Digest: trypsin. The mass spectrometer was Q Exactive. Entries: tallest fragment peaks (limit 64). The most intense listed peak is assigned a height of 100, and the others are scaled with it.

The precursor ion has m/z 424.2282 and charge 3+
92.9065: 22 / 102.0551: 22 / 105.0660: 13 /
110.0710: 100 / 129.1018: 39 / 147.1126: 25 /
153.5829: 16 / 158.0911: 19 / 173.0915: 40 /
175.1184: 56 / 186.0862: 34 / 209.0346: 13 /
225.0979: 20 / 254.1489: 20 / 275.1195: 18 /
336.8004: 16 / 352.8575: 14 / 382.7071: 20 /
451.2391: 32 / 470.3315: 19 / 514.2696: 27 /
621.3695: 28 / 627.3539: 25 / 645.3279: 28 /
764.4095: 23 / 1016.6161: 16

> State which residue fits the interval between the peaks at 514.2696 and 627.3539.
The observed gap, 113.0843, agrees with the residue mass of leucine or isoleucine (L/I), 113.0841.

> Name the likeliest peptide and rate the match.
ANLAHHITHTR (confidence 99%)

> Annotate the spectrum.
m/z 175.1184: y1
m/z 514.2696: y4
m/z 627.3539: y5
m/z 764.4095: y6
m/z 382.7071: y6++
m/z 451.2391: y7++
m/z 186.0862: b2
m/z 158.0911: a2
m/z 110.0710: H immonium

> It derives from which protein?
Uncharacterized protein (NITMOv2_1890, A0A0K2GBI1), residues 56 to 66.

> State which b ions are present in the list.
b2.

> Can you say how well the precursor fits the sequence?
The theoretical value, m/z 424.2303, yields a relative error of -4.9 ppm.